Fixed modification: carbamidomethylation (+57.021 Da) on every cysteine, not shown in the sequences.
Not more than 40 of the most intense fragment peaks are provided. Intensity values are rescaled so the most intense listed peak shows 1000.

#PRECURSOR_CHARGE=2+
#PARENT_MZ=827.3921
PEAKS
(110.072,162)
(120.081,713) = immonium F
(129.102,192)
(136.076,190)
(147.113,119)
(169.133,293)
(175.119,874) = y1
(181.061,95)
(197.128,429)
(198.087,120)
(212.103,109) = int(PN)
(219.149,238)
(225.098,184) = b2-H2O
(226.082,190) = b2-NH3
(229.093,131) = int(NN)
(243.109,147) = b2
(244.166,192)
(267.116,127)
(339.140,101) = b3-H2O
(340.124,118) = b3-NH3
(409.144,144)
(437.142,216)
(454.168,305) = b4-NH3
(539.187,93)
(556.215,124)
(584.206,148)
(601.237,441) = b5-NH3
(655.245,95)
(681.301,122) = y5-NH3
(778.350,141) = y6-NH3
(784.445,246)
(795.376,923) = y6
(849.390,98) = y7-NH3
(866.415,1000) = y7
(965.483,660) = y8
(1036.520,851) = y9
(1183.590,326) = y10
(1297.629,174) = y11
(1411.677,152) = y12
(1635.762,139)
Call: QNNNFAVAPNFFDR (99%)
Calculated mass: 1652.7696 Da | Mass error: +0.1 ppm | Share of listed intensity explained: 70% | Cleavages seen: 8 of 13 | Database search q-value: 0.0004

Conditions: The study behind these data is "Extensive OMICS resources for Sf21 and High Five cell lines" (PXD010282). Organisms in this study: Spodoptera frugiperda and Trichoplusia ni. The sample: strain: Sf21; material: cells; extract: tryptic peptides, high pH reversed-phase prefractionated; method: MaxQuant Andromeda peak list, HCD FTMS. Proteolytic enzyme: trypsin. The software merged each recognised isotope cluster into one peak at charge 1.